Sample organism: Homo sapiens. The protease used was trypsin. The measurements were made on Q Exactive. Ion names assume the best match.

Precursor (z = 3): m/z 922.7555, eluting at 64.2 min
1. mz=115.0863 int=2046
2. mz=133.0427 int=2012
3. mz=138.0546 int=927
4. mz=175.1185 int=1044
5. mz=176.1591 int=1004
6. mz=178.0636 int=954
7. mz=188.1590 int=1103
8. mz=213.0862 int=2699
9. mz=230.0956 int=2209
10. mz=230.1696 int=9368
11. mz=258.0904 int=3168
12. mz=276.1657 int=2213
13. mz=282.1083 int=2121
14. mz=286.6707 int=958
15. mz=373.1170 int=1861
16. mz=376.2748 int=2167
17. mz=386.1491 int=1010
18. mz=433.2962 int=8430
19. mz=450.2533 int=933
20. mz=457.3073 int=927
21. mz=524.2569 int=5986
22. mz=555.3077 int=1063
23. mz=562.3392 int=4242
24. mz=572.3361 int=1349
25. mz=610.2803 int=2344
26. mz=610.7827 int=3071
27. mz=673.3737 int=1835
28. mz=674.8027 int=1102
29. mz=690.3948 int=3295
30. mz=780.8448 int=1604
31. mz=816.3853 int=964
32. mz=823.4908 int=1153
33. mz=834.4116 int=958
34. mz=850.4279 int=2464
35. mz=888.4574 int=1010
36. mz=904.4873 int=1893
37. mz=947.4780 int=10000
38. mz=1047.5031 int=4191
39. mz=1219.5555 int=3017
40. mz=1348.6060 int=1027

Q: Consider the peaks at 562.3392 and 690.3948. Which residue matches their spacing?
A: That is a gap of 128.0556, so it matches glutamine (Q) (residue mass 128.0586).

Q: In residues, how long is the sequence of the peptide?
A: It has 20 residues.

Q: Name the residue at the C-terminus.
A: Lysine, symbol K.

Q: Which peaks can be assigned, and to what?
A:
  376.2748 y1
  433.2962 y2
  562.3392 y3
  690.3948 y4
  850.4279 y5
  947.4780 y6
  457.3073 b2
  572.3361 b3
  286.6707 b3++
  1047.5031 b7
  524.2569 b7++
  1219.5555 b9
  610.2803 b9++
  1348.6060 b10
  674.8027 b10++
  780.8448 b12++
  673.3737 y4-NH3
  555.3077 b3-NH3
  816.3853 b5-NH3
  213.0862 internal PD
  230.0956 internal PC[+57.0215]-CO
  258.0904 internal PC[+57.0215]
  373.1170 internal PDC[+57.0215]
  386.1491 internal PC[+57.0215]Q
  133.0427 immonium C(cam)
  230.1696 whole tag
  610.7827 b9++ 13C

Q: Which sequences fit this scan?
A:
- [+229.1629]-ARDC[+57.0215]TVN[+0.9840]GDEPDC[+57.0215]VPC[+57.0215]QEGK[+229.1629] (firm)

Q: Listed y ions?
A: y1, y2, y3, y4, y5 and y6.